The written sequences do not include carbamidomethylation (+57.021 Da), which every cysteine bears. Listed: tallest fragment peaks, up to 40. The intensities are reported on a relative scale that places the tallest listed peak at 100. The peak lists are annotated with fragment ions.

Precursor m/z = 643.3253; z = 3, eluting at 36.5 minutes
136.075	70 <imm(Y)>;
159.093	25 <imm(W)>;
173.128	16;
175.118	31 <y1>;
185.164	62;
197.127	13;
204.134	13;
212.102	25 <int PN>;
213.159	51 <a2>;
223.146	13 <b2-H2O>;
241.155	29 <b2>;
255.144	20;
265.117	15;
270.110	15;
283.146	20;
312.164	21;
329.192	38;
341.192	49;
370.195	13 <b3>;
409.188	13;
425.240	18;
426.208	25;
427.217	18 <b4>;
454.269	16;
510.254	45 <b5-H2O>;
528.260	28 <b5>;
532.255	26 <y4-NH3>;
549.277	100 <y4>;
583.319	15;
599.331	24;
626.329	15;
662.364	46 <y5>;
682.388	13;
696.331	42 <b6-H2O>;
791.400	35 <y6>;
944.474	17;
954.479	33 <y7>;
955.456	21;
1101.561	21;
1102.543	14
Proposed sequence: (+42.01)-VVEGTWIFYELPNYR (90%)
PTMs: acetylation on the N-terminus
Monoisotopic mass: 1926.9516 Da
Precursor mass error: +1.3 ppm
Explained intensity: 56%
Precursor neutral mass: 1926.954 Da

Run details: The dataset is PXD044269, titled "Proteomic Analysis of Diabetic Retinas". Organism of origin: Mus musculus. Conditions of this sample: strain: C57BL/6J; material: retina; extract: global proteome (no glycan enrichment). Protease: trypsin. Fragmentation by HCD; spectra measured on LTQ Orbitrap Velos.